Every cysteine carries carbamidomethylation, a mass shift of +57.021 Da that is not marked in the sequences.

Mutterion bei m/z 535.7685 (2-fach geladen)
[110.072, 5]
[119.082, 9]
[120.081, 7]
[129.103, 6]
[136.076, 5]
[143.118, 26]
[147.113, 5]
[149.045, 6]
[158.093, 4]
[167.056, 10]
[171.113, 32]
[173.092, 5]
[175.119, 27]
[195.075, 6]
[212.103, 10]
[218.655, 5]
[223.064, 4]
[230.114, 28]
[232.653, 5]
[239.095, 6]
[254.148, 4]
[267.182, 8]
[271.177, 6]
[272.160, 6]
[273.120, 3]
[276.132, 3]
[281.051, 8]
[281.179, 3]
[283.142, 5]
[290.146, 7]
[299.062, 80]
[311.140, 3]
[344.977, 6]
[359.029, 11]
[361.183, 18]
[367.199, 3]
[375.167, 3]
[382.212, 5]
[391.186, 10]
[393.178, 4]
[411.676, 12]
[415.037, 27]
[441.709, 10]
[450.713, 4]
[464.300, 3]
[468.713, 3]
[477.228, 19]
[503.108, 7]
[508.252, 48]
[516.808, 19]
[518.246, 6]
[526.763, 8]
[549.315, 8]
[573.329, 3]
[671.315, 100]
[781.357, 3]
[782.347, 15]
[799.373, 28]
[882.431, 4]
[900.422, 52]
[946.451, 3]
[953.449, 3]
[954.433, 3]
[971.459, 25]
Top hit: VATQYFADR (secure, 99%)
Modifications: none
Bond coverage: 8 of 8
Protein: T-complex protein 1 subunit eta (CCT7, Q99832)
Residues: 298-306
Organism: Homo sapiens
Measured neutral mass: 1069.522 Da
Assigned peaks:
* 120.081 = imm(F)
* 136.076 = imm(Y)
* 143.118 = a2
* 158.093 = y1-NH3
* 171.113 = b2
* 173.092 = int. AT
* 175.119 = y1
* 212.103 = int. TQ-H2O
* 230.114 = int. TQ
* 254.148 = b3-H2O
* 272.160 = b3
* 273.120 = y2-NH3
* 290.146 = y2
* 311.140 = int. YF
* 361.183 = y3
* 375.167 = int. TQY-H2O
* 382.212 = b4-H2O
* 391.186 = y6-H2O^2
* 393.178 = int. TQY
* 441.709 = y7-H2O^2
* 450.713 = y7^2
* 477.228 = y8-H2O^2
* 508.252 = y4
* 526.763 = precursor-H2O^2
* 671.315 = y5
* 781.357 = y6-H2O
* 782.347 = y6-NH3
* 799.373 = y6
* 900.422 = y7
* 953.449 = y8-H2O
* 954.433 = y8-NH3
* 971.459 = y8

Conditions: Sample from Homo sapiens. Peptide fragmentation: HCD.